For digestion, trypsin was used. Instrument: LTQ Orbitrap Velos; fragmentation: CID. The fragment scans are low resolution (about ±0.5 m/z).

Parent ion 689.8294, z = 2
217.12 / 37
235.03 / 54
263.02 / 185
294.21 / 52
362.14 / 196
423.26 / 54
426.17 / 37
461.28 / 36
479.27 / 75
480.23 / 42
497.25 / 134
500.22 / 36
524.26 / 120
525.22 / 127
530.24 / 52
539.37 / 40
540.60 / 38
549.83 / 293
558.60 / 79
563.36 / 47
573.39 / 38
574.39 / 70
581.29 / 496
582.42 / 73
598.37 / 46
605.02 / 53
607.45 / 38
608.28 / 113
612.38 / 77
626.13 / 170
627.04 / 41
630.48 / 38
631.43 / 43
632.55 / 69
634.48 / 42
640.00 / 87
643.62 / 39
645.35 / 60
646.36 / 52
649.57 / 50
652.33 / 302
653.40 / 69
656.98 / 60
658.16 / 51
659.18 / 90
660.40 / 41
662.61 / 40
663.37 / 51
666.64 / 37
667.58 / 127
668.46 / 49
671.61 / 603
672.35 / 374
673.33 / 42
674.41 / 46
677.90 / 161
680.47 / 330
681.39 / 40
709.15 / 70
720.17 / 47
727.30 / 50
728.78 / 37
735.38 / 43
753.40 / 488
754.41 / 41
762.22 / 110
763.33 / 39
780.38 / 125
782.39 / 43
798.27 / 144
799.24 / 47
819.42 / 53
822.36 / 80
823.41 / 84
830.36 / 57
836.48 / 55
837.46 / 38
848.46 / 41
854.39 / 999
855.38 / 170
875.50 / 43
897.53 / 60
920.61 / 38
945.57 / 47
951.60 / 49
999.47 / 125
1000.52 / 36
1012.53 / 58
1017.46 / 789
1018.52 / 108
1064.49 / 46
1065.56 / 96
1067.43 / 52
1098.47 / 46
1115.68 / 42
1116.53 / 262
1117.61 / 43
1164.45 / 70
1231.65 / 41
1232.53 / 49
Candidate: FDVYTTAGTEFK (very high, 99%)
Modifications: none
Chemical formula: C64H91N13O21
Precursor neutral mass: 1377.644 Da
Assignments:
235.03	a2
263.02	b2
294.21	y2
362.14	b3
423.26	y3
497.25	a4
524.26	y4
525.22	b4
549.83	y10-H2O++
581.29	y5
582.42	y5 isotope
608.28	b5-H2O
626.13	b5
627.04	b5 isotope
652.33	y6
653.40	y6 isotope
680.47	parent-H2O++
727.30	b6
735.38	y7-H2O
753.40	y7
754.41	y7 isotope
780.38	b7-H2O
798.27	b7
799.24	b7 isotope
836.48	y8-H2O
854.39	y8
855.38	b8
999.47	y9-H2O
1017.46	y9
1018.52	y9 isotope
1067.43	b10-H2O
1098.47	y10-H2O
1116.53	y10
1117.61	y10 isotope
1231.65	y11
1232.53	b11